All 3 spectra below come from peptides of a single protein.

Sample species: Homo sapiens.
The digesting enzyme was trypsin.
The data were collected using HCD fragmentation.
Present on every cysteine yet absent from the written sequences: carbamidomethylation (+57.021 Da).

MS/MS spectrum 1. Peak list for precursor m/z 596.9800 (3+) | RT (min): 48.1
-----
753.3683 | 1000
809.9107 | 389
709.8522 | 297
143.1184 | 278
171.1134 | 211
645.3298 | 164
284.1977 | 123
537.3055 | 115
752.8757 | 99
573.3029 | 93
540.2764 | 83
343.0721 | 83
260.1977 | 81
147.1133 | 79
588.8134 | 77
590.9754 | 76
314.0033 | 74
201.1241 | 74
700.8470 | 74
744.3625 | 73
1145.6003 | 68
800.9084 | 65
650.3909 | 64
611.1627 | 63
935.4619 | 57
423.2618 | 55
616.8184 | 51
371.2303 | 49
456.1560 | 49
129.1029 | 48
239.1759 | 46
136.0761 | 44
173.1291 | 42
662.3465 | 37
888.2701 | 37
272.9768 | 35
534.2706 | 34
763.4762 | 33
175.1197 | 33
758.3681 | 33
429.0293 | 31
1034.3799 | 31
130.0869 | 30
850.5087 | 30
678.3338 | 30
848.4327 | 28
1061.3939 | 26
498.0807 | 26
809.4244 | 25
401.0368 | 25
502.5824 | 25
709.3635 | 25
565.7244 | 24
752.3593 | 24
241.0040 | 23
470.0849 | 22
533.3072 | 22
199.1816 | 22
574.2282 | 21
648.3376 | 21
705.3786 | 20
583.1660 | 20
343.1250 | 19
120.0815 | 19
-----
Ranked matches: {"GLLSQ[Deamidated]GSPLSWEETKR": 0.99}
Interpreted peaks:
* 175.1197 = y1
* 533.3072 = y4
* 662.3465 = y5
* 848.4327 = y6
* 935.4619 = y7
* 1145.6003 = y9
* 573.3029 = y9^2+
* 616.8184 = y10^2+
* 645.3298 = y11^2+
* 709.8522 = y12^2+
* 753.3683 = y13^2+
* 502.5824 = y13^3+
* 809.9107 = y14^2+
* 540.2764 = y14^3+
* 171.1134 = b2
* 284.1977 = b3
* 371.2303 = b4
* 700.8470 = y12-H2O^2+
* 744.3625 = y13-H2O^2+
* 800.9084 = y14-H2O^2+
* 143.1184 = a2
* 590.9754 = prec-H2O^3+
* 173.1291 = int LS-CO
* 201.1241 = int LS

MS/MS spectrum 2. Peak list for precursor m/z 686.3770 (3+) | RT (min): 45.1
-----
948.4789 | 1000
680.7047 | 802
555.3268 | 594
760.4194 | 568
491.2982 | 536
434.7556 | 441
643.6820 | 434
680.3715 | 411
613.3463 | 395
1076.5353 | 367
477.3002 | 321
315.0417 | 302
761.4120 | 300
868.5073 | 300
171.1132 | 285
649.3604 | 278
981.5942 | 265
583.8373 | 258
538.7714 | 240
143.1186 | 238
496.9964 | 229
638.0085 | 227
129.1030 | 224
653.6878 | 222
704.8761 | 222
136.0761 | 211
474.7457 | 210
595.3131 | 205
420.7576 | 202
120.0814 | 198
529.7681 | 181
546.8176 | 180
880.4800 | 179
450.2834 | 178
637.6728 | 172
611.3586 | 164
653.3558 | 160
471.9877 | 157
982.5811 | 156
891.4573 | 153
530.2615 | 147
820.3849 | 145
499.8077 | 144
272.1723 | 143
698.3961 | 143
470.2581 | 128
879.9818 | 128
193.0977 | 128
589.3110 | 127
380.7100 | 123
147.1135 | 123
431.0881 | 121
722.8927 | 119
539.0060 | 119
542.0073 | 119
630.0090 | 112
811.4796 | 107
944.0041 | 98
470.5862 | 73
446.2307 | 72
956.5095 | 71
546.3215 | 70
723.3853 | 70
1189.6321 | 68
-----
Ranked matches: {"VAQKRDAVLQGMFYFRK": 0.99}
Interpreted peaks:
* 147.1135 = y1
* 450.2834 = y3
* 613.3463 = y4
* 760.4194 = y5
* 380.7100 = y5^2+
* 891.4573 = y6
* 446.2307 = y6^2+
* 948.4789 = y7
* 474.7457 = y7^2+
* 1076.5353 = y8
* 538.7714 = y8^2+
* 1189.6321 = y9
* 595.3131 = y9^2+
* 680.3715 = y11^2+
* 879.9818 = y14^2+
* 944.0041 = y15^2+
* 653.3558 = y16^3+
* 171.1132 = b2
* 698.3961 = b6
* 868.5073 = b8
* 434.7556 = b8^2+
* 981.5942 = b9
* 491.2982 = b9^2+
* 555.3268 = b10^2+
* 583.8373 = b11^2+
* 649.3604 = b12^2+
* 722.8927 = b13^2+
* 129.1030 = y1-H2O
* 530.2615 = y8-NH3^2+
* 546.3215 = b10-H2O^2+
* 546.8176 = b10-NH3^2+
* 143.1186 = a2
* 680.7047 = prec-NH3^3+
* 120.0814 = Imm-F
* 136.0761 = Imm-Y
* 653.6878 = y16^3+ isotope
* 880.4800 = y14^2+ isotope

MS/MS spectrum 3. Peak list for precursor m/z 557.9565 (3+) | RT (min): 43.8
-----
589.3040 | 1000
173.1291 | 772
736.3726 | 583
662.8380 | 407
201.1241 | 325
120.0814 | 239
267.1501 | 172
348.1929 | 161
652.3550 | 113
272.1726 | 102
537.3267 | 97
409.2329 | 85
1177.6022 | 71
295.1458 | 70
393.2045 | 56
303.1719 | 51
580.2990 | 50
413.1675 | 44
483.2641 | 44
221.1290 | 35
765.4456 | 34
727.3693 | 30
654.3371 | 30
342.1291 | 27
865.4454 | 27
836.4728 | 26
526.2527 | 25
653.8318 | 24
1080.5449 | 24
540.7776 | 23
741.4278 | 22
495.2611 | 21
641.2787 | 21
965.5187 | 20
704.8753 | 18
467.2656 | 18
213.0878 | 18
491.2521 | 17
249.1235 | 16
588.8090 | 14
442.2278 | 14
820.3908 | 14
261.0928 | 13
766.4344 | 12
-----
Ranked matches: {"SLFFPDEAIN[Deamidated]KHPR": 0.99}
Interpreted peaks:
* 272.1726 = y2
* 409.2329 = y3
* 537.3267 = y4
* 652.3550 = y5
* 765.4456 = y6
* 836.4728 = y7
* 965.5187 = y8
* 483.2641 = y8^2+
* 1080.5449 = y9
* 540.7776 = y9^2+
* 1177.6022 = y10
* 589.3040 = y10^2+
* 662.8380 = y11^2+
* 442.2278 = y11^3+
* 736.3726 = y12^2+
* 491.2521 = y12^3+
* 201.1241 = b2
* 348.1929 = b3
* 495.2611 = b4
* 580.2990 = y10-H2O^2+
* 653.8318 = y11-H2O^2+
* 727.3693 = y12-H2O^2+
* 173.1291 = a2
* 467.2656 = a4
* 213.0878 = int PD
* 267.1501 = int FF-CO
* 295.1458 = int FF
* 342.1291 = int PDE
* 413.1675 = int PDEA
* 526.2527 = int PDEAI
* 641.2787 = int PDEAIN[Deamidated]
* 120.0814 = Imm-F
* 654.3371 = y11-H2O^2+ isotope

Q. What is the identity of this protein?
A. Glutamate--cysteine ligase catalytic subunit (GCLC, P48506).

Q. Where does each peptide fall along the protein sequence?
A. GLLSQGSPLSWEETKR (2-17), SLFFPDEAINKHPR (172-185), VAQKRDAVLQGMFYFRK (472-488).

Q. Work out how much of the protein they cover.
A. The coverage comes to 47 of 637 residues, or 7%.